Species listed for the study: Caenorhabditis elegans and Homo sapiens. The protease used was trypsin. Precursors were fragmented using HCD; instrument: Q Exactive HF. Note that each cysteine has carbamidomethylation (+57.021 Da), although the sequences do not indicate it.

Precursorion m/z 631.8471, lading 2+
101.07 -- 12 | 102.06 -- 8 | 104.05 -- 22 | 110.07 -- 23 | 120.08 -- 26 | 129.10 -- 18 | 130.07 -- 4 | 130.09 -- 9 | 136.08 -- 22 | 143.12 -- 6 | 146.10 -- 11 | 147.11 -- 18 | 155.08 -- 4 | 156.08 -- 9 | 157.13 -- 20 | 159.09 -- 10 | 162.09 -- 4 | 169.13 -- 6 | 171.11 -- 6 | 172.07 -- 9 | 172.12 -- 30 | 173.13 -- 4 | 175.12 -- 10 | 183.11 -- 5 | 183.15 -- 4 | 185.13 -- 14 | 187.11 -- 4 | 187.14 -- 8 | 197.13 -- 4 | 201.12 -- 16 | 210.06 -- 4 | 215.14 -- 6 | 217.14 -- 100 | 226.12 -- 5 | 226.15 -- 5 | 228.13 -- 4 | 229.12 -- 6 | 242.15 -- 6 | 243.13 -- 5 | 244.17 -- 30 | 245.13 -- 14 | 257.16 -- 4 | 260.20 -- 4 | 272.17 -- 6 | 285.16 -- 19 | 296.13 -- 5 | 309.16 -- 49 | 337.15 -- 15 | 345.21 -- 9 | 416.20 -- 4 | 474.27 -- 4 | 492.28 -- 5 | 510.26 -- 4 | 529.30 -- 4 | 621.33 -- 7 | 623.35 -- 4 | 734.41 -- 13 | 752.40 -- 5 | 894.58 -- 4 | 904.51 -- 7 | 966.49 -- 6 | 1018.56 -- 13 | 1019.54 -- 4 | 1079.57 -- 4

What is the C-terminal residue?
Lysine, written K.

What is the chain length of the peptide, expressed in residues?
A total of 11 residues.

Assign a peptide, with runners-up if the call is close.
- MINGIIEFTPK, probability 99%

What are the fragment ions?
147.11 is y1, 244.17 is y2, 345.21 is y3, 492.28 is y4, 621.33 is y5, 734.41 is y6, 904.51 is y8, 1018.56 is y9, 245.13 is b2, 416.20 is b4, 1019.54 is b9, 129.10 is y1-H2O, 130.09 is y1-NH3, 226.15 is y2-H2O, 474.27 is y4-H2O, 217.14 is a2, 285.16 is int(ING), 102.06 is immonium E, 104.05 is immonium M, 120.08 is immonium F

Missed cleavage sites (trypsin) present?
No missed sites.

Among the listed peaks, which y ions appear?
y1, y2, y3, y4, y5, y6, y8 and y9.